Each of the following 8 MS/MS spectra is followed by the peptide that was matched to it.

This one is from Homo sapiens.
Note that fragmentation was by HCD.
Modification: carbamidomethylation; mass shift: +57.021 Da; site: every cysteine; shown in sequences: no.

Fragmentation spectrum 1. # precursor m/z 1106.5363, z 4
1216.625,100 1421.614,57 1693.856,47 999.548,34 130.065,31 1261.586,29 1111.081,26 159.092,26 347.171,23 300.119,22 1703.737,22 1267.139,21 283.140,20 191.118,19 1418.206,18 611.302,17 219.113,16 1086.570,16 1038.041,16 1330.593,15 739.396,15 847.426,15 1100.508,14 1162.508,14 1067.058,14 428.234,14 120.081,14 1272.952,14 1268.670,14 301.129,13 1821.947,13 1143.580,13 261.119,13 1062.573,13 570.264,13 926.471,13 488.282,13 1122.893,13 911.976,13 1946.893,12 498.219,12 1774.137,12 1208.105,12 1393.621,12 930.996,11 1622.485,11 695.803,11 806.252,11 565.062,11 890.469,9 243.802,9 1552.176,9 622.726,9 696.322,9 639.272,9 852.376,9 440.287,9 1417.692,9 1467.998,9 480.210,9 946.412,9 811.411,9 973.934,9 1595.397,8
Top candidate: AFQYVETHGEVCPANWTPDSPTIKPSPAASKEYFQKVNQ with an M+1 precursor 0.90
Labelled peaks: {"1216.625": "y22 2+", "1421.614": "b12", "1693.856": "y15", "1261.586": "b11", "159.092": "imm W", "347.171": "b3", "300.119": "internal-PDS", "1703.737": "b15", "1267.139": "y23 2+", "283.140": "internal-PAN", "191.118": "a2", "611.302": "internal-PDSPTI", "219.113": "b2", "847.426": "y15 2+", "1162.508": "b10", "1067.058": "y19 2+", "120.081": "imm F", "301.129": "internal-NW", "1821.947": "y16", "261.119": "y2", "570.264": "internal-PANWT", "926.471": "y7", "488.282": "y4", "498.219": "internal-PDSPT", "1208.105": "y22-NH3 2+", "1393.621": "a12", "852.376": "b15 2+", "440.287": "internal-PTIK", "480.210": "b8-NH3 2+", "811.411": "y22 3+"}

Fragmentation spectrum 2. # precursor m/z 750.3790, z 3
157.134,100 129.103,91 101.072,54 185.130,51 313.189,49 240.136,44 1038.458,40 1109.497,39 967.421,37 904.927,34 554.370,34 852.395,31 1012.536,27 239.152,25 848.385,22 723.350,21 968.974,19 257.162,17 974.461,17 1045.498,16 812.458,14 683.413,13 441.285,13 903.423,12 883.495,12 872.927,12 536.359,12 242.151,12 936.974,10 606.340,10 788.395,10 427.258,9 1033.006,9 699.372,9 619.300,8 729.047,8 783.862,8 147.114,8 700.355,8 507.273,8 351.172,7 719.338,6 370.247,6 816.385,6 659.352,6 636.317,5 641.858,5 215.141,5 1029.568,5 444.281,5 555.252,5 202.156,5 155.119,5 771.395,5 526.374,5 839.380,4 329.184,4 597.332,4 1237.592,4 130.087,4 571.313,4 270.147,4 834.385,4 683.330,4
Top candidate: ALQKLEEAEKAADESERGM[Oxidation]K 0.99
Labelled peaks: {"157.134": "a2", "129.103": "y1-H2O", "101.072": "imm Q", "185.130": "b2", "313.189": "b3", "1038.458": "y9", "1109.497": "y10", "967.421": "y8", "904.927": "y16 2+", "554.370": "b5", "852.395": "y7", "1012.536": "b9", "848.385": "y15 2+", "723.350": "y6", "968.974": "y17 2+", "257.162": "internal-QK", "974.461": "y9-CH4SO", "1045.498": "y10-CH4SO", "812.458": "b7", "683.413": "b6", "441.285": "b4", "903.423": "y8-CH4SO", "883.495": "b8", "872.927": "y16-CH4SO 2+", "536.359": "b5-H2O", "242.151": "internal-LQ", "936.974": "y17-CH4SO 2+", "606.340": "b11 2+", "788.395": "y7-CH4SO", "1033.006": "y18 2+", "699.372": "b13 2+", "619.300": "y11 2+", "729.047": "prec-CH4SO 3+", "783.862": "y14 2+", "147.114": "y1", "507.273": "y4", "351.172": "y3", "719.338": "y13 2+", "370.247": "internal-LQK", "816.385": "y15-CH4SO 2+", "659.352": "y6-CH4SO", "636.317": "y5", "641.858": "b12 2+", "555.252": "y10 2+", "526.374": "a5", "839.380": "y15-H2O 2+", "329.184": "internal-AEK", "597.332": "b11-H2O 2+", "1237.592": "y11", "130.087": "y1-NH3", "834.385": "y7-H2O"}

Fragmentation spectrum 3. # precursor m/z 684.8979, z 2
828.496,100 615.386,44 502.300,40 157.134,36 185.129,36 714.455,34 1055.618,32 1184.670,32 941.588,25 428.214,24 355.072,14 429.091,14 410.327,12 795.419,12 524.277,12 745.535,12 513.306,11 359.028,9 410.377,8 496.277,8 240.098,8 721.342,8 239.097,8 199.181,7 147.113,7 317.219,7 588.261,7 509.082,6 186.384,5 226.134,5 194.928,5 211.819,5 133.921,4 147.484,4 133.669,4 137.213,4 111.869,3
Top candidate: ALENINVIGQGLK 0.99
Labelled peaks: {"828.496": "y8", "615.386": "y6", "502.300": "y5", "157.134": "a2", "185.129": "b2", "714.455": "y7", "1055.618": "y10", "1184.670": "y11", "941.588": "y9", "428.214": "b4", "524.277": "b5-NH3", "147.113": "y1", "317.219": "y3"}

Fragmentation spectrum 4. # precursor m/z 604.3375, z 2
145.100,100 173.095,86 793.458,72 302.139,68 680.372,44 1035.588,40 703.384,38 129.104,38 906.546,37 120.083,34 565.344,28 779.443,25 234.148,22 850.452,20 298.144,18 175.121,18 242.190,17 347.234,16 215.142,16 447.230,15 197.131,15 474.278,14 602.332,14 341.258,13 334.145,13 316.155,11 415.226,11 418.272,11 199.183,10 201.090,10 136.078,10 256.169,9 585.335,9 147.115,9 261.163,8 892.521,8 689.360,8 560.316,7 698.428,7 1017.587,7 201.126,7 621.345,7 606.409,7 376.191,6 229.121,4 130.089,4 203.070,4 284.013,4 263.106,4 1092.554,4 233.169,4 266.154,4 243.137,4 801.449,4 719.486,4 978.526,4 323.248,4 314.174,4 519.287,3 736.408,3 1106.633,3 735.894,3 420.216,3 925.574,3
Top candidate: TAEILDFALSK 0.99
Labelled peaks: {"145.100": "a2", "173.095": "b2", "793.458": "y7", "302.139": "b3", "680.372": "y6", "1035.588": "y9", "129.104": "y1-H2O", "906.546": "y8", "120.083": "imm F", "565.344": "y5", "234.148": "y2", "347.234": "y3", "215.142": "internal-EI-CO", "447.230": "internal-LDFA", "334.145": "internal-DFA", "415.226": "b4", "418.272": "y4", "201.090": "internal-AE", "147.115": "y1", "1017.587": "y9-H2O", "201.126": "internal-LS", "376.191": "internal-LDF", "229.121": "internal-LD", "130.089": "y1-NH3", "263.106": "internal-DF", "243.137": "internal-EI", "314.174": "internal-AEI", "1106.633": "y10"}

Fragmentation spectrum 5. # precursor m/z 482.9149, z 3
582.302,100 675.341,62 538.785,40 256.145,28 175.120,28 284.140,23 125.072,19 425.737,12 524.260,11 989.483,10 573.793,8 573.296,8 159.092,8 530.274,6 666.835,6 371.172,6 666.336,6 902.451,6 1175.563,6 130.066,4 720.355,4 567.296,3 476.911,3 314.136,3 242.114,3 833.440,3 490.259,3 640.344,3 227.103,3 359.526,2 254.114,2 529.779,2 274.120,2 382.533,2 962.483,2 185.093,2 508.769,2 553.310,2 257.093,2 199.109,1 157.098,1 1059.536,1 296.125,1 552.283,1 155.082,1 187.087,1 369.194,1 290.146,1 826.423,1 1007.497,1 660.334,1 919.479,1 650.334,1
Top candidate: PWSPELGRPHDR 0.99
Labelled peaks: {"582.302": "y10 2+", "675.341": "y11 2+", "538.785": "y9 2+", "256.145": "a2", "175.120": "y1", "284.140": "b2", "425.737": "y7 2+", "524.260": "y4", "573.793": "y10-NH3 2+", "573.296": "y10-H2O 2+", "159.092": "imm W", "530.274": "y9-NH3 2+", "666.835": "y11-H2O 2+ isotope", "371.172": "b3", "666.336": "y11-H2O 2+", "720.355": "y6-NH3", "476.911": "prec-H2O 3+", "314.136": "internal-SPE", "833.440": "y7-NH3", "490.259": "y8 2+", "227.103": "internal-PE", "359.526": "y9 3+", "529.779": "y9-H2O 2+", "274.120": "internal-WS", "962.483": "y8-NH3", "185.093": "internal-SP", "553.310": "internal-PELGR", "199.109": "internal-PE-CO", "157.098": "internal-SP-CO", "1059.536": "y9-NH3", "296.125": "internal-SPE-H2O", "369.194": "y6 2+", "290.146": "y2"}

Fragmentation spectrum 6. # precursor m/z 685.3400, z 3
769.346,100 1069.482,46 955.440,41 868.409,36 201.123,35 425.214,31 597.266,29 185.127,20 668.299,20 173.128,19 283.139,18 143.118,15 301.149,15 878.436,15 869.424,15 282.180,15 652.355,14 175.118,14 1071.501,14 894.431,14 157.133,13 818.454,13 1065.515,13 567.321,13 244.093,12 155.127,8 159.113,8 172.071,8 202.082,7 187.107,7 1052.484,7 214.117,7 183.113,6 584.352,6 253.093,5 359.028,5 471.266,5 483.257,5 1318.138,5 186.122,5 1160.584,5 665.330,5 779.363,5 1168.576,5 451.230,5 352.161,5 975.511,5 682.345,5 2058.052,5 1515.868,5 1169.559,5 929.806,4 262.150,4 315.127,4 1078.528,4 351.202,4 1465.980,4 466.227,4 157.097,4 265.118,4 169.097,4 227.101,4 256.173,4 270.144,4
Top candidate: [Acetyl]-ASELSRLSVNSVTAGDYSR 0.99
Labelled peaks: {"769.346": "y7", "1069.482": "y10", "955.440": "y9", "868.409": "y8", "201.123": "internal-LS", "425.214": "y3", "597.266": "y5", "668.299": "y6", "173.128": "internal-LS-CO", "283.139": "internal-SVN-H2O", "301.149": "internal-SVN", "869.424": "b8-NH3", "175.118": "y1", "244.093": "internal-AGD", "159.113": "internal-SV-CO", "202.082": "internal-NS", "187.107": "internal-SV", "214.117": "internal-VN", "183.113": "internal-LS-H2O", "186.122": "internal-VN-CO", "1168.576": "y11", "1169.559": "b11-NH3", "262.150": "y2", "169.097": "internal-SV-H2O"}

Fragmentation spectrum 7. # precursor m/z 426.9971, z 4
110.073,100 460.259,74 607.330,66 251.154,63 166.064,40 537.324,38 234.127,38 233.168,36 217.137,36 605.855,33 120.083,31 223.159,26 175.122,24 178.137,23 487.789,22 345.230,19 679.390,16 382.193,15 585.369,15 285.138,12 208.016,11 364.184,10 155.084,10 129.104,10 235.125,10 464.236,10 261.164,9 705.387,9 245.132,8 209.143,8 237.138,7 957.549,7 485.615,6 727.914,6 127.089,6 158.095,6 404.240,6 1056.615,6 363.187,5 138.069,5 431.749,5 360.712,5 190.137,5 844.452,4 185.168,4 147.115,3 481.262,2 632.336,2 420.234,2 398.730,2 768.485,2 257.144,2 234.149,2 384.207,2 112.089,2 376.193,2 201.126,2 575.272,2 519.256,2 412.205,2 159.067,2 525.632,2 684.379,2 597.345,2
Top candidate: LHPFHVIRINKMLS 0.90
Labelled peaks: {"110.073": "imm H", "460.259": "y4-H2O", "251.154": "b2", "537.324": "y9 2+", "217.137": "internal-ML-CO", "605.855": "y10 2+", "120.083": "imm F", "223.159": "a2", "487.789": "y8 2+", "679.390": "y11 2+", "705.387": "y6", "245.132": "internal-ML", "957.549": "y8-NH3", "485.615": "y12 3+", "727.914": "y12 2+", "404.240": "y10 3+", "1056.615": "y9-NH3", "632.336": "b5", "201.126": "y2-H2O", "597.345": "y10-NH3 2+"}

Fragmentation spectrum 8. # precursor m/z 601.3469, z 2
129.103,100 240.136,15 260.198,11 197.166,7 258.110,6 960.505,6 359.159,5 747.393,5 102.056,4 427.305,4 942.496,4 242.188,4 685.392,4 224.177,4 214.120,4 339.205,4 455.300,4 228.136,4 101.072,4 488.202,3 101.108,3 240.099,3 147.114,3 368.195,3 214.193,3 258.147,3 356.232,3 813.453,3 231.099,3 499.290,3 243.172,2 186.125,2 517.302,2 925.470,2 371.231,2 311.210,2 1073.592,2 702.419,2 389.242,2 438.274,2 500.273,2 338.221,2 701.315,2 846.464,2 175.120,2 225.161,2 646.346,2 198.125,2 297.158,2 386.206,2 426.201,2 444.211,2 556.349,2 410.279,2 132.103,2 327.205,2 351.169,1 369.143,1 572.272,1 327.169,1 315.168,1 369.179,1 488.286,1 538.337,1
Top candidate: KLNVTEQEKI 0.99
Labelled peaks: {"260.198": "y2", "960.505": "y8", "359.159": "internal-TEQ", "747.393": "y6", "102.056": "imm E", "427.305": "a4", "942.496": "b8", "242.188": "b2", "685.392": "b6", "224.177": "b2-H2O", "339.205": "b3-NH3", "455.300": "b4", "101.072": "imm Q", "488.202": "internal-TEQE", "101.108": "a1", "368.195": "internal-QEK-H2O", "214.193": "a2", "356.232": "b3", "813.453": "b7", "499.290": "y4-H2O", "243.172": "y2-NH3", "517.302": "y4", "925.470": "b8-NH3", "371.231": "y3-H2O", "1073.592": "y9", "389.242": "y3", "438.274": "b4-NH3", "500.273": "y4-NH3", "338.221": "b3-H2O", "846.464": "y7", "225.161": "b2-NH3", "646.346": "y5", "297.158": "internal-NVT-H2O", "386.206": "internal-QEK", "444.211": "internal-NVTE", "556.349": "b5", "132.103": "y1", "327.205": "internal-LNV", "315.168": "internal-NVT", "538.337": "b5-H2O"}